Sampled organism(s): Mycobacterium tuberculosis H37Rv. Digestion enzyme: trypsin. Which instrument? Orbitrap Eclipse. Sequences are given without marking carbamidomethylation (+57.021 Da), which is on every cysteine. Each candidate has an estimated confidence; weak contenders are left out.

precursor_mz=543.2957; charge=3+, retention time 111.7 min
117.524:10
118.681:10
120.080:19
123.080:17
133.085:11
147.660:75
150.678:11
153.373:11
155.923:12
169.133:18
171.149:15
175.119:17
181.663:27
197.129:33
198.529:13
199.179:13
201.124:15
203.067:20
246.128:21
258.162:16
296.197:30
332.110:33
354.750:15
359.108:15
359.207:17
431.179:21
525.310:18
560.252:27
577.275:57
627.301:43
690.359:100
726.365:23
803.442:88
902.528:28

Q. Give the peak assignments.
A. 169.133 is internal-VP-CO, 175.119 is y1+, 197.129 is internal-VP, 203.067 is b2+, 296.197 is internal-VPV, 332.110 is b3+, 359.207 is y3+, 431.179 is b4+, 560.252 is y4-NH3+, 577.275 is y4+, 627.301 is b6+, 690.359 is y5+, 726.365 is b7+, 803.442 is y6+

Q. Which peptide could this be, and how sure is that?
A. {"SDEVPVVVLLW(+31.99)SPR": "90%"}

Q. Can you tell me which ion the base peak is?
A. The m/z 690.359 peak is y5+, meaning the last 5 residues (LWSPR), charge 1+.

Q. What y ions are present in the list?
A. y1, y3, y4, y5 and y6.

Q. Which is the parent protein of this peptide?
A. Uncharacterized protein Rv1324 (Rv1324, P9WG61), residues 61 to 74.